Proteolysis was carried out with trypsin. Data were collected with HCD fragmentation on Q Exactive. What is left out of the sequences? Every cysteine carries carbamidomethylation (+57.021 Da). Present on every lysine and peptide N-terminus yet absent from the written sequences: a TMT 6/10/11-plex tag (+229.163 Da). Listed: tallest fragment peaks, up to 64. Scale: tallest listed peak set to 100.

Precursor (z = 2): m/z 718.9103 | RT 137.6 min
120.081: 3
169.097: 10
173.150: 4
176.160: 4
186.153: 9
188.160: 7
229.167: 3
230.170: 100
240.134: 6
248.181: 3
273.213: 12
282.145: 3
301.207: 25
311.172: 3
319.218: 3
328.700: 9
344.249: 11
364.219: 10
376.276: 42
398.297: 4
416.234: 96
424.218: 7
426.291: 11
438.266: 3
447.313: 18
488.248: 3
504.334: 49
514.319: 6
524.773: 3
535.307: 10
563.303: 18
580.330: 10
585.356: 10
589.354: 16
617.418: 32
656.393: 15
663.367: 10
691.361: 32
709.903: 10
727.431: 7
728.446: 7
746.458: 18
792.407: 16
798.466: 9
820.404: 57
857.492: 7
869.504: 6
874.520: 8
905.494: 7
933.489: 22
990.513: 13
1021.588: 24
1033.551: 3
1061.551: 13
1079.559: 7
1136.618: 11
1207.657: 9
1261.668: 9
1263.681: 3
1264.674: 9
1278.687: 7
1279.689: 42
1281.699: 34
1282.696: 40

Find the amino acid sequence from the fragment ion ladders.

At charge 2+, a precursor m/z of 718.9103 gives a neutral mass of 1435.806 Da.

Take water plus a proton (19.018) as the start and read the y series from the C-terminus:
y1 376.276: +357.258 = K(+229.16)
y2 447.313: +71.037 = A
y3 504.334: +57.021 = G
y4 617.418: +113.084 = L/I
y5 746.458: +129.040 = E
y6 874.520: +128.062 = Q
y7 1021.588: +147.068 = F
y8 1136.618: +115.030 = D
How far from the last y ion to MH+? 300.20 = A with the terminal +229.16

The b ladder begins at 1.007 (a proton) and is read from the N-terminus:
b1 301.207: +300.200 = A with the terminal +229.16
b2 416.234: +115.027 = D
b3 563.303: +147.069 = F
b4 691.361: +128.058 = Q
b5 820.404: +129.043 = E
b6 933.489: +113.085 = L/I
b7 990.513: +57.024 = G
b8 1061.551: +71.038 = A
From: last b ion; to: whole peptide (MH+ - H2O); difference: 357.25 = K(+229.16)

Answer: the peptide is ADFQELGAK, with calculated mass 1435.808 Da. Caveat: nothing in these steps tells L from I.

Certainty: 99%
Ion assignments:
immonium F: 120.081
tag ion: 230.170
a1: 273.213
b1: 301.207
y1: 376.276
b2: 416.234
y2: 447.313
y3: 504.334
a3: 535.307
b3: 563.303
y4: 617.418
a4: 663.367
b4: 691.361
precursor-H2O^2: 709.903
y5-H2O: 728.446
y5: 746.458
a5: 792.407
b5: 820.404
y6-NH3: 857.492
y6: 874.520
a6: 905.494
b6: 933.489
b7: 990.513
y7: 1021.588
a8: 1033.551
b8: 1061.551
y8: 1136.618